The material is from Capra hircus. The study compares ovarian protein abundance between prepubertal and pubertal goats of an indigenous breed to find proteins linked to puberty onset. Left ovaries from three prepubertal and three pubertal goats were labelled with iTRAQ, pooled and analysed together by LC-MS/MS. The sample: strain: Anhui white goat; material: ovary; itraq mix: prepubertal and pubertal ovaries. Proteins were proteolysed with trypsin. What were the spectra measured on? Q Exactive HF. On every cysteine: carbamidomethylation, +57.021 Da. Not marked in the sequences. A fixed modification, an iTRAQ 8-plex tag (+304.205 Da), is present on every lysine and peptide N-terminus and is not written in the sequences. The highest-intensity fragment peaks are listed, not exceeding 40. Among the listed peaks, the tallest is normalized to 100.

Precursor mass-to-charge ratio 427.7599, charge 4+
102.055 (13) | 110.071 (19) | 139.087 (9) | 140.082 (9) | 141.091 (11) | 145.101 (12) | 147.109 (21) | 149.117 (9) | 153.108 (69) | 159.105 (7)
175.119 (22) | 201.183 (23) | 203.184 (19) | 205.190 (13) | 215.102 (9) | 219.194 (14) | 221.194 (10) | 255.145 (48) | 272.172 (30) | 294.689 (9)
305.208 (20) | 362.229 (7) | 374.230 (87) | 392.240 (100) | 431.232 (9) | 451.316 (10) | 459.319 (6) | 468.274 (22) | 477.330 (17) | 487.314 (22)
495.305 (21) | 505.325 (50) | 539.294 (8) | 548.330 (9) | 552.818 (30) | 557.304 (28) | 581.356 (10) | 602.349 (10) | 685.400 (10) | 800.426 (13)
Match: SIVDKEGVPR
Confidence in the match: very high
Competing matches: none close
Chemical formula: C61[13C]14H130N20[15N]2O22 | Calculated mass: 1707.0140 Da | Intensity explained: 48% | Bonds covered: 7 of 9 | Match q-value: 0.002 | Order taken from the database: E6-V8
Assigned peaks:
m/z 392.24: b1+
m/z 505.33: b2+
m/z 255.15: y2-NH3+
m/z 272.17: y2+
m/z 552.82: y7++
m/z 557.30: y5+
m/z 487.31: b2-H2O+
m/z 175.12: y1+
m/z 495.31: y6++
m/z 477.33: a2+
m/z 102.06: imm E
m/z 602.35: y8++
m/z 548.33: int(DK)
m/z 215.10: int(VD)
m/z 539.29: y5-H2O+